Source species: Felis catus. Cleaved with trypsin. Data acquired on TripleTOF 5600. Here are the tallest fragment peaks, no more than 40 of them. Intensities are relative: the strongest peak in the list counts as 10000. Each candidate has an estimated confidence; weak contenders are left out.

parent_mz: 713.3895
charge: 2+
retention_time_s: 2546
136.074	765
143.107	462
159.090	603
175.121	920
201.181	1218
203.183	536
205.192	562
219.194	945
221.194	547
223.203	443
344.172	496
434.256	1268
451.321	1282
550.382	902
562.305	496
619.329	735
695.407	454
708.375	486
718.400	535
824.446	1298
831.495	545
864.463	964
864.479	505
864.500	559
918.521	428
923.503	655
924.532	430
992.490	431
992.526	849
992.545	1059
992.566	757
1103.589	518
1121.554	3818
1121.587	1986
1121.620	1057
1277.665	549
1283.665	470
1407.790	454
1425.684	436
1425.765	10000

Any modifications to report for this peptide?
Yes. Reportable: an iTRAQ 8-plex tag on the N-terminus.

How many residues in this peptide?
Number of residues: 9.

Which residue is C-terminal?
Arginine, symbol R.

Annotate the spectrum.
immonium W (159.090), y1+ (175.121), y2-NH3+ (344.172), b1+ (434.256), b2+ (562.305), b3+ (619.329), y5+ (708.375), b4+ (718.400), b5+ (831.495), y7+ (864.479), b6+ (918.521), y8+ (992.526)

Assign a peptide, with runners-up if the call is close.
(itraq8)-EQGVLSFWR
How sure: 0.99